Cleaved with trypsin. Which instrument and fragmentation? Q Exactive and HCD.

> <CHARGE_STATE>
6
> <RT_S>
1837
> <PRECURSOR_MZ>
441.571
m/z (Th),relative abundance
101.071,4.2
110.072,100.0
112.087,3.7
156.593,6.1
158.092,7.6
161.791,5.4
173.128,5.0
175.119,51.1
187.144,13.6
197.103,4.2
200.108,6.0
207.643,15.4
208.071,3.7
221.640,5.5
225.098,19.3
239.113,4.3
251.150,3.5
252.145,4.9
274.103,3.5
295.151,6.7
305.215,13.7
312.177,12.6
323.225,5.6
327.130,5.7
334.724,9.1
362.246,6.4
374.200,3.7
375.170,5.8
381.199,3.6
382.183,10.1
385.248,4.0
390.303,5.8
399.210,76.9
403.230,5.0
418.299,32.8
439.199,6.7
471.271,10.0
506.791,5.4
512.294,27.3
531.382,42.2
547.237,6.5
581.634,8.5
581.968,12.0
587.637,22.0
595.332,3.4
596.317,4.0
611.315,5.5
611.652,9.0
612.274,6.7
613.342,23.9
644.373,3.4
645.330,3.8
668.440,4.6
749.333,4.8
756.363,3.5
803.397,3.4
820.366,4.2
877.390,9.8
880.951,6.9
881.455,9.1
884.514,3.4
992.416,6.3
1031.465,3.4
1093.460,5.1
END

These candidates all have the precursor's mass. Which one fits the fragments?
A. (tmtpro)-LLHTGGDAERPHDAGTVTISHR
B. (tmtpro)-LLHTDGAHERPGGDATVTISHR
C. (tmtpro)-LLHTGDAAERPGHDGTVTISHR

B

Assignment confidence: 0.99
Annotated peaks: 175.12 [y(1)], 312.18 [y(2)], 156.59 [y(2)^2+], 399.21 [y(3)], 200.11 [y(3)^2+], 512.29 [y(4)], 613.34 [y(5)], 418.30 [b(1)], 531.38 [b(2)], 668.44 [b(3)], 334.72 [b(3)^2+], 385.25 [b(4)^2+], 884.51 [b(5)], 471.27 [b(6)^2+], 506.79 [b(7)^2+], 880.95 [b(14)^2+], 587.64 [b(14)^3+], 611.32 [b(15)^3+], 158.09 [y(1)-NH3], 295.15 [y(2)-NH3], 381.20 [y(3)-H2O], 382.18 [y(3)-NH3], 595.33 [y(5)-H2O], 596.32 [y(5)-NH3], 390.30 [a(1)], 197.10 [int(SH-CO)], 225.10 [int(SH)], 239.11 [int(HT)], 251.15 [int(LH)], 274.10 [int(TDG)], 327.13 [int(PGGD)], 110.07 [immonium H], 112.09 [immonium R-NH3], 305.22 [whole tag], 611.65 [b(15)^3+ iso1], 881.46 [b(14)^2+ iso1]